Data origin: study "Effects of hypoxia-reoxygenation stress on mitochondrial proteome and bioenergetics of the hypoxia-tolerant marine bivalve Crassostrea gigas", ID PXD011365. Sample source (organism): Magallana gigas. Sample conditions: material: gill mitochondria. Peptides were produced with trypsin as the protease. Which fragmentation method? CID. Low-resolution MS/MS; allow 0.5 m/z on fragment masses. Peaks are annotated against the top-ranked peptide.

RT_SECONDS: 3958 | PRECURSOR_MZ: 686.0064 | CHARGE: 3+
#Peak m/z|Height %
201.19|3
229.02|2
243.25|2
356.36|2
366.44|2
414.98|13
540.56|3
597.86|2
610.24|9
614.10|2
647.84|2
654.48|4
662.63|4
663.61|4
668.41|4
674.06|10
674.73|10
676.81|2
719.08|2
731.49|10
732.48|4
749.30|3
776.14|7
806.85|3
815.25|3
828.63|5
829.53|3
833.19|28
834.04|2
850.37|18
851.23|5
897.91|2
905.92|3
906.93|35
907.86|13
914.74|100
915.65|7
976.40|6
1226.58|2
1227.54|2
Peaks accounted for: 201.19 a2, 229.02 b2, 243.25 y2-NH3, 540.56 y9(2+), 597.86 y10(2+), 610.24 y15(3+), 647.84 y16(3+), 662.63 y11(2+), 719.08 y12(2+), 731.49 y6, 732.48 y6 M+1, 776.14 y13(2+), 833.19 y14(2+), 914.74 y15(2+)
ID: DLYNNIEDGKYPSWTLK
P(correct): 0.99
Other candidates: none close
Modified residues: none | Molecular formula: C94H138N22O30 | Monoisotopic mass: 2054.9949 Da | Intensity explained: 52% | Order taken from the database: G9-Y11, P12-K17